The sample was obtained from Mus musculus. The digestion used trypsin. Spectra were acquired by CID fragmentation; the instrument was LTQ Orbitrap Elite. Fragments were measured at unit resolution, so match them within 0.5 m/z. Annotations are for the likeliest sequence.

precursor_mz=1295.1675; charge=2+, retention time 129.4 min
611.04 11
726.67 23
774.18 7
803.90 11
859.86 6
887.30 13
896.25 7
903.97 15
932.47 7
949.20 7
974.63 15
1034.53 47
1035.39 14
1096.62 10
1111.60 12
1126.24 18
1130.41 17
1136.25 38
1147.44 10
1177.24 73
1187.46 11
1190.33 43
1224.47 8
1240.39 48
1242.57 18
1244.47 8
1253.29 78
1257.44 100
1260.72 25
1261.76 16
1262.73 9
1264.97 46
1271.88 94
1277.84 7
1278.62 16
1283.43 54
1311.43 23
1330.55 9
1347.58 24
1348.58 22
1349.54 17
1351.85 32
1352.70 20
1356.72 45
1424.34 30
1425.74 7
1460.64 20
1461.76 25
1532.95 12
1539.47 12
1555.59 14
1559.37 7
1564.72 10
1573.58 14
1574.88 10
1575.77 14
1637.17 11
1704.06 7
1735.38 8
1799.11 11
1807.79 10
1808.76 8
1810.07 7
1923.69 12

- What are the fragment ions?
  - y5, 611.04
- y6, 774.18
- y7, 887.30
- y8, 1034.53
- y9, 1147.44
- y10, 1260.72
- y11, 1347.58
- y12, 1460.64
- y15, 1807.79
- b10, 1242.57
- b13, 1555.59
- y11-NH3, 1330.55
- y14-NH3, 1704.06
- b9-H2O, 1111.60
- b10-H2O, 1224.47
- b12-NH3, 1425.74
- y8 isotope, 1035.39
- y10 isotope, 1261.76
- y11 isotope, 1348.58
- y15 isotope, 1808.76

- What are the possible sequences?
  1. YTQEIFSFLISLIFIYETFSK, probability 0.90